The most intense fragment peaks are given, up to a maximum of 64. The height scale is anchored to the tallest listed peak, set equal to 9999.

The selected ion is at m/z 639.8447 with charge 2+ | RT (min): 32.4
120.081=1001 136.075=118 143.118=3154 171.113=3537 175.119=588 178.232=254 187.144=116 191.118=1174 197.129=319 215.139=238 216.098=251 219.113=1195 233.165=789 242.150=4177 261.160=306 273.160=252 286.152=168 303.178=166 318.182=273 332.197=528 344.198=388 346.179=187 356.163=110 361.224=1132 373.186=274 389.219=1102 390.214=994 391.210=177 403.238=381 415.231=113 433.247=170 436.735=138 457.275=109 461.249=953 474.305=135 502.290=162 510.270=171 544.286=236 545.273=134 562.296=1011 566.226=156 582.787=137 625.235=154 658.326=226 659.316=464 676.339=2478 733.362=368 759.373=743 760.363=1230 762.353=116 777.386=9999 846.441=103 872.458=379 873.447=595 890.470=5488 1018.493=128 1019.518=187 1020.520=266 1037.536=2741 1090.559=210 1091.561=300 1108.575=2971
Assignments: 175.119: y1; 303.178: y2; 390.214: y3; 461.249: y4; 562.296: y5; 676.339: y6; 777.386: y7; 890.470: y8; 1037.536: y9; 1108.575: y10; 171.113: b2; 242.150: b3; 389.219: b4; 286.152: y2-NH3; 373.186: y3-NH3; 544.286: y5-H2O; 545.273: y5-NH3; 658.326: y6-H2O; 659.316: y6-NH3; 759.373: y7-H2O; 760.363: y7-NH3; 873.447: y8-NH3; 436.735: y8-H2O++; 1019.518: y9-H2O; 1020.520: y9-NH3; 510.270: y9-H2O++; 1090.559: y10-H2O; 872.458: b9-NH3; 143.118: a2; 361.224: a4; 187.144: internal IT-CO; 191.118: internal AF-CO; 197.129: internal IT-H2O; 215.139: internal IT; 216.098: internal TN; 219.113: internal AF; 233.165: internal FI-CO; 261.160: internal FI; 318.182: internal VAF; 332.197: internal AFI; 433.247: internal AFIT; 120.081: immonium F
Suggested sequence: AVAFITNTASQR
Reliability: 0.99
PTMs: none
Calculated monoisotopic mass: 1277.6728 Da
Error: +1.6 ppm
Backbone bonds with an ion: 10 of 11
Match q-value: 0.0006
Precursor neutral mass: 1277.675 Da
Specificity: one end was not made by the enzyme
Residues the ladder does not order: A1-V2

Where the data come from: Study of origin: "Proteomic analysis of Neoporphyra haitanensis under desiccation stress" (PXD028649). The sample was obtained from Pyropia haitanensis. For digestion, trypsin was used. The instrument in this experiment was Orbitrap Fusion Lumos; ions were fragmented by HCD.